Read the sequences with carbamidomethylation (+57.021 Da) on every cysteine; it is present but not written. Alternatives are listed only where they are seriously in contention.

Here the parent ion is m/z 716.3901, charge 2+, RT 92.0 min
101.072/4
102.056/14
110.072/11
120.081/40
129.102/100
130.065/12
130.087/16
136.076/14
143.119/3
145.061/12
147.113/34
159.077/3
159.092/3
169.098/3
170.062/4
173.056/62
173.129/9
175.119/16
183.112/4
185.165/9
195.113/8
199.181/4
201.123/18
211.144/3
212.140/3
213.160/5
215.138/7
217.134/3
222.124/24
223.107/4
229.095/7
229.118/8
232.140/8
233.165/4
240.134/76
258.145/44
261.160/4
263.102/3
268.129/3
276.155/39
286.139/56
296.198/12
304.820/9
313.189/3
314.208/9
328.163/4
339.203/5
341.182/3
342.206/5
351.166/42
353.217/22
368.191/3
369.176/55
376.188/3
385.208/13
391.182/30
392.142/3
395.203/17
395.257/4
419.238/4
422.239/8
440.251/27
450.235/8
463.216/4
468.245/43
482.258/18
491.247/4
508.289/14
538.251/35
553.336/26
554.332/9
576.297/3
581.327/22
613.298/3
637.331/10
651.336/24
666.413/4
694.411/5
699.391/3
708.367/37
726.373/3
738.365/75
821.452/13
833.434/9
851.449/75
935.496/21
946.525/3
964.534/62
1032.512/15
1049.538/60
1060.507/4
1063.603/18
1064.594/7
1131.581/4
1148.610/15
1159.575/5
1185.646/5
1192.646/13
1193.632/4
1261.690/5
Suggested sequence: [Gln->pyro-Glu]-QKEVLLSLFDEK
Conf.: 99%
Chemical formula: C66H106N14O21; Explained intensity: 64%; Source protein: Tryptophan 2,3-dioxygenase (TDO2, P48775); Protein positions: 260-271; Observed mass: 1430.766 Da
Annotation: 101.072 is Imm-Q; 102.056 is Imm-E; 120.081 is Imm-F; 129.102 is y_1-H2O+; 130.087 is y_1-NH3+; 147.113 is y_1+; 173.129 is internal LS-CO; 183.112 is internal LS-H2O; 185.165 is internal VL-CO; 201.123 is internal LS; 212.140 is a_2+; 213.160 is internal VL; 222.124 is b_2-H2O+; 223.107 is b_2-NH3+; 229.118 is internal EV; 233.165 is internal LF-CO; 240.134 is b_2+; 258.145 is y_2-H2O+; 261.160 is internal LF; 263.102 is internal FD; 276.155 is y_2+; 296.198 is internal LLS-H2O; 314.208 is internal LLS; 341.182 is a_3+; 351.166 is b_3-H2O+; 369.176 is b_3+; 376.188 is internal LFD; 391.182 is y_3+; 392.142 is internal FDE; 440.251 is a_4+; 450.235 is b_4-H2O+; 463.216 is internal SLFD; 468.245 is b_4+; 538.251 is y_4+; 553.336 is a_5+; 581.327 is b_5+; 651.336 is y_5+; 666.413 is a_6+; 694.411 is b_6+; 738.365 is y_6+; 833.434 is y_7-H2O+; 851.449 is y_7+; 946.525 is y_8-H2O+; 964.534 is y_8+; 1063.603 is y_9+; 1192.646 is y_10+

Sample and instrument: Taxon: Homo sapiens. Sample details: material: liver tissue; method: LC-MS/MS, Q Exactive HF. The protease used was trypsin. Spectra were acquired by HCD fragmentation.